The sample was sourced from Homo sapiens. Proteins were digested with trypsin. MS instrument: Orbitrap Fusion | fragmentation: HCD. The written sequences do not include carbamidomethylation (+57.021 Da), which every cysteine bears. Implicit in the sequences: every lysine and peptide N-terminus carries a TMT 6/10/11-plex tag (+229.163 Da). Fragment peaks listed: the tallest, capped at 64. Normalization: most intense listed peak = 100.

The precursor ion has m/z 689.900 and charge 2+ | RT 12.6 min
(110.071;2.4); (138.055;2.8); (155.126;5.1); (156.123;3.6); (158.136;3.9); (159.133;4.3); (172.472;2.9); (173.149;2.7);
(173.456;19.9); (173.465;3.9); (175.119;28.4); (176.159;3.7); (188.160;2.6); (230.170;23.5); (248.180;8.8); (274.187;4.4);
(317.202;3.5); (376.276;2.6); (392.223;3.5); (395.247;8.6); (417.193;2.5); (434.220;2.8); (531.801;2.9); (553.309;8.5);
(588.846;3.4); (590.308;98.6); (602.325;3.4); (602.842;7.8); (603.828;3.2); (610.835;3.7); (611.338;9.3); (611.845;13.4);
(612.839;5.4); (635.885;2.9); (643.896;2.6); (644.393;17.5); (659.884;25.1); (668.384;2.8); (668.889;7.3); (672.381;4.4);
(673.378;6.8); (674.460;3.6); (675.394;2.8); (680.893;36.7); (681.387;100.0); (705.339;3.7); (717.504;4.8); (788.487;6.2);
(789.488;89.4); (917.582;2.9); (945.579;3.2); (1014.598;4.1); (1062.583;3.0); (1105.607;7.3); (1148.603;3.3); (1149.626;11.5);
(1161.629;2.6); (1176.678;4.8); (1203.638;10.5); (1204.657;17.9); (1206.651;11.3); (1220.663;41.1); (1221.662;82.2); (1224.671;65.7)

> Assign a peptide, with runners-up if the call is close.
SKDGVCVR
Chance of being right: 99%

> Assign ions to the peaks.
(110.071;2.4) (?); (138.055;2.8) (?); (155.126;5.1) (?); (156.123;3.6) (?); (158.136;3.9) (?); (159.133;4.3) (?); (172.472;2.9) (?); (173.149;2.7) (?);
(173.456;19.9) (?); (173.465;3.9) (?); (175.119;28.4) (y_1+); (176.159;3.7) (?); (188.160;2.6) (?); (230.170;23.5) (intact tag); (248.180;8.8) (?); (274.187;4.4) (y_2+);
(317.202;3.5) (b_1+); (376.276;2.6) (?); (392.223;3.5) (?); (395.247;8.6) (?); (417.193;2.5) (y_3-NH3+); (434.220;2.8) (y_3+); (531.801;2.9) (y_7++); (553.309;8.5) (b_6++);
(588.846;3.4) (?); (590.308;98.6) (y_5+); (602.325;3.4) (?); (602.842;7.8) (b_7++); (603.828;3.2) (?); (610.835;3.7) (?); (611.338;9.3) (?); (611.845;13.4) (?);
(612.839;5.4) (?); (635.885;2.9) (?); (643.896;2.6) (?); (644.393;17.5) (?); (659.884;25.1) (?); (668.384;2.8) (?); (668.889;7.3) (?); (672.381;4.4) (?);
(673.378;6.8) (?); (674.460;3.6) (b_2+); (675.394;2.8) (?); (680.893;36.7) (p-H2O++); (681.387;100.0) (p-NH3++); (705.339;3.7) (y_6+); (717.504;4.8) (?); (788.487;6.2) (?);
(789.488;89.4) (b_3+); (917.582;2.9) (a_5+); (945.579;3.2) (b_5+); (1014.598;4.1) (?); (1062.583;3.0) (?); (1105.607;7.3) (b_6+); (1148.603;3.3) (?); (1149.626;11.5) (?);
(1161.629;2.6) (?); (1176.678;4.8) (?); (1203.638;10.5) (?); (1204.657;17.9) (?); (1206.651;11.3) (?); (1220.663;41.1) (?); (1221.662;82.2) (?); (1224.671;65.7) (?)

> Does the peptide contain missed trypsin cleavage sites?
1; cleavage was missed after K2.

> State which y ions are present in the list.
y1, y2, y3, y5, y6 and y7.

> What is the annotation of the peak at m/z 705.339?
m/z 705.339 is identified as y_6+, representing the last 6 residues (DGVCVR), charge 1+.

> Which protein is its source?
Puromycin-sensitive aminopeptidase (NPEPPS, P55786), residues 260 to 267.